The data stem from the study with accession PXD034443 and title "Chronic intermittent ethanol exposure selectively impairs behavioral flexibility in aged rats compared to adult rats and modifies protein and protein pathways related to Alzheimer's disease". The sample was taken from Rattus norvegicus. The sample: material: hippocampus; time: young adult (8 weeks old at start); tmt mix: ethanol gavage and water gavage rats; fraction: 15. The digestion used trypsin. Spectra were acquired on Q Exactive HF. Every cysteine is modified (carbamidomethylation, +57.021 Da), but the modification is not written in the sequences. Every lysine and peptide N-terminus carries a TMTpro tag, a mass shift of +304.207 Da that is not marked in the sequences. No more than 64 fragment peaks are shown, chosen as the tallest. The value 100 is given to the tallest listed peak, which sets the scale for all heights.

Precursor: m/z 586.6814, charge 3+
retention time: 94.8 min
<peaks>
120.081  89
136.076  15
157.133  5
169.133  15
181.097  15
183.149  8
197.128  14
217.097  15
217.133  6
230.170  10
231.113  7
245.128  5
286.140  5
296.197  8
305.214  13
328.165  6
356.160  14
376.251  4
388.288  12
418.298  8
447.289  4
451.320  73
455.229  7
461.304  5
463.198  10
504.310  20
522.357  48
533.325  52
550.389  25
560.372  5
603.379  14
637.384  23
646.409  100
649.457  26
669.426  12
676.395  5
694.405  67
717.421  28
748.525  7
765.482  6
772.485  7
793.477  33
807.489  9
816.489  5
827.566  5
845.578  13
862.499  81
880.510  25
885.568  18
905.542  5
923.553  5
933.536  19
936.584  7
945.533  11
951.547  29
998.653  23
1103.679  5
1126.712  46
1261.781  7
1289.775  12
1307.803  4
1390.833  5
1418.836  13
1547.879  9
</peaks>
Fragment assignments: 451.32 -> y1; 522.36 -> y2; 637.38 -> y3; 694.41 -> y4; 807.49 -> y5; 418.30 -> b1; 533.33 -> b2; 646.41 -> b3; 793.48 -> b4; 880.51 -> b5; 951.55 -> b6; 676.40 -> y4-H2O; 862.50 -> b5-H2O; 933.54 -> b6-H2O; 765.48 -> a4; 923.55 -> a6; 286.14 -> internal-LGD; 120.08 -> imm(F); 305.21 -> intact tag
Possible identities: {"LDLFSALGDAK": "99%"}
Theoretical neutral mass: 1757.0220 Da
Share of listed intensity explained: 57%
Protein match: Macoilin (Maco1, Q4V7D3)
Residues whose order the peaks leave open: none